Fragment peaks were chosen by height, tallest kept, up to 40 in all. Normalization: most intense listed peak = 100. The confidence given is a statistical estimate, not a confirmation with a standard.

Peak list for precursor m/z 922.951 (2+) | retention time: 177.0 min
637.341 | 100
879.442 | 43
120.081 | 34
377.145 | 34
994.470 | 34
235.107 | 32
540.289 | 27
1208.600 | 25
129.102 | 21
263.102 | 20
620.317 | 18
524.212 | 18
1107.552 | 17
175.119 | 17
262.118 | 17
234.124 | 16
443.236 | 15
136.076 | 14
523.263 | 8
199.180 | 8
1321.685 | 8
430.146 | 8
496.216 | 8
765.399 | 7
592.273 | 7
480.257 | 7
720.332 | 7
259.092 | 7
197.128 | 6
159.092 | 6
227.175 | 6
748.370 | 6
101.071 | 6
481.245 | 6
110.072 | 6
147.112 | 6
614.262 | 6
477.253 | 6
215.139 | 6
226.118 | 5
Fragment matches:
175.119	y1 +R
443.236	y4 +PGN
540.289	y5 +P
637.341	y6 +P
765.399	y7 +Q
879.442	y8 +N
994.470	y9 +N[+0.9840]
1107.552	y10 +L
1208.600	y11 +T
1321.685	y12 +L
263.102	b2 +DF
377.145	b3 +N
524.212	b4 +F
523.263	y5-NH3
620.317	y6-NH3
748.370	y7-NH3
720.332	b6-H2O
235.107	a2
496.216	a4
197.128	LT-H2O internal
215.139	LT internal
226.118	QP internal
234.124	FN-CO internal
262.118	FN internal
101.071	Imm-Q
120.081	Imm-F
Peptide call: DFNFLTLN[+0.9840]NQPPPGNR (confidence 98%)
Modified residues: deamidation on N8; Chemical formula: C82H121N23O26; Intensity explained: 83%; Backbone bonds with an ion: 12 of 15; Source protein: Interferon-induced GTP-binding protein Mx2 (MX2, P20592); Neutral mass: 1843.887 Da

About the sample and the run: The origin of the sample is Homo sapiens. The sample: material: peripheral blood mononuclear cells; treatment: inflammatory stimulation; extract: nuclear proteins; method: Q Exactive LC-MS/MS. Digestion enzyme: trypsin. Fragmentation used: HCD.